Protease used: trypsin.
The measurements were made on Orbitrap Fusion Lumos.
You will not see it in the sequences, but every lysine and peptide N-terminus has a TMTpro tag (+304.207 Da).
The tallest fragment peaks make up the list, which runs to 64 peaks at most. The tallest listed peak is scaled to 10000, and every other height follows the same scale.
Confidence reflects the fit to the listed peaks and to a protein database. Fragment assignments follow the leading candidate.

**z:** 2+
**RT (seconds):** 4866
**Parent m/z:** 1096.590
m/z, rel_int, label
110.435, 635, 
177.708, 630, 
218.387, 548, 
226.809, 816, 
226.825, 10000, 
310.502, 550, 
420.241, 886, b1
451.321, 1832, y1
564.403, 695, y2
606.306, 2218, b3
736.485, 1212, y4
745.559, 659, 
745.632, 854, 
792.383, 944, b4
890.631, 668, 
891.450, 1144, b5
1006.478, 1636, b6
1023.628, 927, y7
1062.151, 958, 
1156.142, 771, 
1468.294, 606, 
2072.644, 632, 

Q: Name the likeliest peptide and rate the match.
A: DADWVDYSTVTALK
Estimated probability: 99%

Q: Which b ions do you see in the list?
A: b1, b3, b4, b5 and b6.

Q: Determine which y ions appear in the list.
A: y1, y2, y4 and y7.

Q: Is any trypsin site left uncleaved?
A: No missed sites.

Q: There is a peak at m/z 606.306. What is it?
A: At m/z 606.306 the ion is b3, which denotes the first 3 residues (DAD), charge 1+.